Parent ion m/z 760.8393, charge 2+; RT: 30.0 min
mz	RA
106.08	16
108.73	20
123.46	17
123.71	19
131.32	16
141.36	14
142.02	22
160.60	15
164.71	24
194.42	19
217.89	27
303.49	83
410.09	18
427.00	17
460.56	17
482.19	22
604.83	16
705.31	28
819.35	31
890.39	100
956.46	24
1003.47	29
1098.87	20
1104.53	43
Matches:
  ADETTLANGEDEAGK	fairly confident
PTMs: none; Theoretical neutral mass: 1519.6638 Da; Precursor error: +0.2 ppm; Precursor neutral mass: 1519.664 Da; Order not shown by the fragments: A1-T4, G9-K15
Assignments:
y(7) 705.31
y(8) 819.35
y(9) 890.39
y(10) 1003.47
y(11) 1104.53

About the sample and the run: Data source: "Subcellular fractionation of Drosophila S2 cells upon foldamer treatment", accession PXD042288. Species sampled: Drosophila melanogaster. Experimental condition: material: cultured cells; medium: Schneider's Drosophila medium; time: 48 h. Proteins were cut into peptides with trypsin. MS2 spectra: HCD, acquired on Q Exactive HF.